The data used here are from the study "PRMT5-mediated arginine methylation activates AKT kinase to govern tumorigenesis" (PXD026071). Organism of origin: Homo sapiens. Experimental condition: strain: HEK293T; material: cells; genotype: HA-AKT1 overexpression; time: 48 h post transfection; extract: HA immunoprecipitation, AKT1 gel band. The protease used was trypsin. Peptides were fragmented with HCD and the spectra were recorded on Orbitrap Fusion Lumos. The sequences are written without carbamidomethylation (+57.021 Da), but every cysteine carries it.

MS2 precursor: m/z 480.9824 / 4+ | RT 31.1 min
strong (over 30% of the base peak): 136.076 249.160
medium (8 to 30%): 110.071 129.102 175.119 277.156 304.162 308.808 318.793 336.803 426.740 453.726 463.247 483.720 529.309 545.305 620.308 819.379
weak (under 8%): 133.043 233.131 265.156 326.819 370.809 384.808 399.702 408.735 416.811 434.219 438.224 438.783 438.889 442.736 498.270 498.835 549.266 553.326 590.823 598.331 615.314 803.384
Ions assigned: 175.119 (y1 +R), 304.162 (y2 +E), 545.305 (y4 +P(ox)K), 819.379 (y7 +GGC), 277.156 (b2 +YI), 249.160 (a2), 110.071 (imm(H)), 133.043 (imm(C(cam))), 136.076 (imm(Y))
Interpretation: YIADKHNM(ox)LGGCP(ox)KER
Confidence: very low
Other contenders: YIADKH(ox)NM(ox)LGGCPKER [very low]
Localization is not certain.